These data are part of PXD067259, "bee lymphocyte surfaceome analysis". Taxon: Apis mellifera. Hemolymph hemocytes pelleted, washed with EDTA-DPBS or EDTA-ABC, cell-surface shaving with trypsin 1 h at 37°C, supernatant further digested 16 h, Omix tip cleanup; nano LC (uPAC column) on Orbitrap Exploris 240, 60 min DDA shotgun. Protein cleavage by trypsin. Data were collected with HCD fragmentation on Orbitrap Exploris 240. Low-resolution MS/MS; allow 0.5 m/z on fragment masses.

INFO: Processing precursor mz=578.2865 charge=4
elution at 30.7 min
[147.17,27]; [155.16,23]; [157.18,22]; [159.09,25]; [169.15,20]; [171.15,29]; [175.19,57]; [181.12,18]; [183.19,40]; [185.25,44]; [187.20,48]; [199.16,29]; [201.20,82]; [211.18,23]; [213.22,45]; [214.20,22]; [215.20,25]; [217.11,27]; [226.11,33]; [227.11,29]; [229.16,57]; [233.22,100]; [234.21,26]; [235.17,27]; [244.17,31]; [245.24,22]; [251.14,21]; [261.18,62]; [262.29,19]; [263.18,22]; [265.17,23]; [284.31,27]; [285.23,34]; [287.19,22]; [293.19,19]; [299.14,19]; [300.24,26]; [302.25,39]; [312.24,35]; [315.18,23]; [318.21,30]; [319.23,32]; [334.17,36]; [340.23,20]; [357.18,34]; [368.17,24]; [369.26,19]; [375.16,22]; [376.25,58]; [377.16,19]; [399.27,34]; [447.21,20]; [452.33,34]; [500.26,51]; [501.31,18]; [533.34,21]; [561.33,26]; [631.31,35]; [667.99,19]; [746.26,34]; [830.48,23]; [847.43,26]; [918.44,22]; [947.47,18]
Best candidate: QDLVVNAVHPGYVATDMTSHR
How sure: 0.99
Mods: none; Mass error: -2.3 ppm; Explained intensity: 23%; Bonds covered: 11 of 20; Species: Apis mellifera
Peak identities: y1-H2O = 157.18 | y1 = 175.19 | b2-H2O = 226.11 | b2 = 244.17 | y2 = 312.24 | b3 = 357.18 | y3 = 399.27 | y4 = 500.26 | y4 isotope = 501.31 | y5 = 631.31 | y12 2+ = 667.99 | y6 = 746.26 | y7 = 847.43 | y8 = 918.44 | b18-H2O 2+ = 947.47